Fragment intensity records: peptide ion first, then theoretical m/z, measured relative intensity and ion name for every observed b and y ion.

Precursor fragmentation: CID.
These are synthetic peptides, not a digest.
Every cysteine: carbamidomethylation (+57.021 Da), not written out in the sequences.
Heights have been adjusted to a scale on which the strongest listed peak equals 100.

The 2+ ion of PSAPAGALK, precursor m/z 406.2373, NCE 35
147.113	4	y1
185.092	27	b2
256.129	18	b3
260.197	3	y2
278.676	4	y6²⁺
314.195	3	y7²⁺
331.234	1	y3
353.182	1	b4
357.711	2	y8²⁺
388.255	7	y4
424.219	1	b5
459.293	4	y5
481.241	2	b6
552.278	7	b7
556.345	100	y6
627.382	88	y7
665.362	7	b8
714.414	73	y8

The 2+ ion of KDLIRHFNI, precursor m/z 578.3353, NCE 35
244.129	20	b2
246.145	10	y2
313.703	7	b5²⁺
357.213	13	b3
393.213	13	y3
400.232	3	y6²⁺
455.767	60	b7²⁺
456.774	30	y7²⁺
470.297	13	b4
512.788	90	b8²⁺
514.288	100	y8²⁺
530.272	20	y4
626.398	27	b5
686.373	37	y5
763.457	33	b6
799.457	40	y6
910.526	27	b7
912.541	57	y7
1027.568	50	y8

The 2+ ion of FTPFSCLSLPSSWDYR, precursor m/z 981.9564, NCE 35
338.182	5	y2
453.209	2	y3
639.289	3	y4
692.322	2	y11²⁺
726.321	2	y5
740.307	2	b6
813.353	4	y6
853.391	6	b7
857.898	100	y14²⁺
908.422	3	y15²⁺
910.405	100	y7
940.423	6	b8
1023.489	16	y8
1053.507	26	b9
1110.521	20	y9
1223.605	5	y10
1324.624	1	b12
1383.636	4	y11
1470.668	4	y12
1510.703	1	b13
1625.730	2	b14
1714.789	2	y14
1788.794	1	b15

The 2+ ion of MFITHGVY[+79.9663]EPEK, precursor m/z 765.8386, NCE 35
276.155	3	y2
279.116	10	b2
344.168	4	b6²⁺
373.208	30	y3
392.200	9	b3
393.702	1	b7²⁺
451.189	1	y7²⁺
493.248	7	b4
502.251	6	y4
515.217	5	b8²⁺
519.718	23	y8²⁺
570.242	24	y9²⁺
579.738	4	b9²⁺
626.784	31	y10²⁺
628.265	4	b10²⁺
630.307	19	b5
687.328	14	b6
692.786	12	b11²⁺
700.318	15	y11²⁺
745.280	42	y5
786.397	15	b7
844.349	16	y6
901.370	100	y7
1029.426	11	b8
1038.429	44	y8
1139.477	31	y9
1158.469	46	b9
1252.561	8	y10
1255.522	8	b10
1384.564	25	b11

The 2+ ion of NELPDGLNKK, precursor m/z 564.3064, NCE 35
244.093	23	b2
357.177	35	b3
386.222	3	y7²⁺
389.251	2	y3
442.764	22	y8²⁺
507.285	3	y9²⁺
559.356	5	y5
674.383	2	y6
771.436	100	y7
884.520	21	y8
981.500	1	b9

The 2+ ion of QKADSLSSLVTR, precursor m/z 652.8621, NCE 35
257.161	3	b2
276.167	15	y2
328.198	7	b3
331.695	1	y6²⁺
375.235	20	y3
431.753	1	y8²⁺
443.225	9	b4
465.748	1	b9²⁺
488.319	17	y4
489.267	3	y9²⁺
515.282	2	b10²⁺
524.785	2	y10²⁺
530.257	3	b5
565.806	3	b11²⁺
575.351	34	y5
588.833	12	y11²⁺
643.341	34	b6
662.383	73	y6
730.373	3	b7
775.467	24	y7
817.405	1	b8
862.499	69	y8
930.489	4	b9
977.526	42	y9
1029.557	6	b10
1048.563	100	y10
1130.605	3	b11

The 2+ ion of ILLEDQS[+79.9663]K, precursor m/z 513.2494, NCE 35
227.175	47	b2
314.111	1	y2
340.259	8	b3
400.165	8	y6²⁺
442.170	3	y3
456.707	4	y7²⁺
469.302	6	b4
557.197	10	y4
584.329	5	b5
686.239	17	y5
799.323	100	y6
912.407	6	y7

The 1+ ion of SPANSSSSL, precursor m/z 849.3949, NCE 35
256.129	4	b3
306.166	6	y3
370.172	40	b4
393.198	9	y4
457.204	33	b5
480.230	14	y5
544.236	28	b6
594.273	100	y6
631.268	32	b7
665.310	90	y7
718.300	39	b8
762.363	27	y8

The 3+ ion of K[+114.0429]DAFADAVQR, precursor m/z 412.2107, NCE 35
175.119	7	y1
201.627	28	y3²⁺
215.108	1	b3²⁺
237.145	12	y4²⁺
288.642	3	b4²⁺
294.659	25	y5²⁺
303.178	100	y2
324.161	18	b5²⁺
330.177	9	y6²⁺
358.172	3	b2
381.674	35	b6²⁺
402.246	53	y3
403.711	25	y7²⁺
417.193	21	b7²⁺
429.209	4	b3
466.727	62	b8²⁺
473.283	19	y4
496.743	1	y9²⁺
530.757	12	b9²⁺
576.278	10	b4
588.310	16	y5
647.315	17	b5
659.347	5	y6
762.342	12	b6
806.416	2	y7
833.379	18	b7
877.453	4	y8
992.480	3	y9

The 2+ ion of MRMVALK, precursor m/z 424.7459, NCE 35
147.113	23	y1
260.197	8	y2
281.175	2	y5²⁺
288.149	3	b2
295.151	1	b5²⁺
331.234	6	y3
359.226	1	y6²⁺
518.258	10	b4
561.343	8	y5
589.295	43	b5
702.379	100	b6

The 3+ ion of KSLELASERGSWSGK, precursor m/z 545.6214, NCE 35
291.166	2	y3
311.153	1	y6²⁺
389.204	5	y7²⁺
453.725	1	y8²⁺
458.261	2	b4
477.246	2	y4
497.241	4	y9²⁺
507.783	4	b9²⁺
532.760	13	y10²⁺
536.293	8	b10²⁺
571.345	1	b5
589.302	9	y11²⁺
621.299	4	y6
642.382	2	b6
653.823	18	y12²⁺
672.849	3	b12²⁺
710.365	50	y13²⁺
716.365	4	b13²⁺
744.876	11	b14²⁺
753.881	100	y14²⁺
858.457	1	b8
993.475	1	y9
1064.512	1	y10

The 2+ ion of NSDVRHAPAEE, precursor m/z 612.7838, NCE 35
202.082	2	b2
277.103	3	y2
317.109	4	b3
348.140	3	y3
355.172	7	b6²⁺
390.691	6	b7²⁺
416.178	2	b4
439.217	8	b8²⁺
445.193	59	y4
454.733	17	y8²⁺
474.736	23	b9²⁺
512.246	11	y9²⁺
516.230	12	y5
539.257	97	b10²⁺
555.762	12	y10²⁺
572.279	8	b5
653.289	5	y6
709.338	20	b6
780.375	100	b7
809.390	9	y7
877.427	1	b8
908.458	9	y8
948.465	8	b9
1023.485	4	y9

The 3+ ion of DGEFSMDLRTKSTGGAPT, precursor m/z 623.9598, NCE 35
217.118	8	y2
302.098	6	b3
449.167	3	b4
536.199	3	b5
544.807	3	y11²⁺
640.801	1	b11²⁺
667.840	5	y13²⁺
711.356	17	y14²⁺
734.840	2	b13²⁺
763.351	1	b14²⁺
782.266	2	b7
784.891	39	y15²⁺
791.862	2	b15²⁺
819.421	4	y9
827.380	100	b16²⁺
849.412	4	y16²⁺
875.907	3	b17²⁺
895.350	1	b8
1051.451	2	b9

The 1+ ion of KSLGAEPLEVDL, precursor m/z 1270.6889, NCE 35
457.277	3	b5
586.320	39	b6
683.372	3	b7
685.377	39	y6
796.456	17	b8
814.419	6	y7
925.499	45	b9
942.478	4	y9
1024.567	86	b10
1055.562	10	y10
1139.594	100	b11
1142.594	15	y11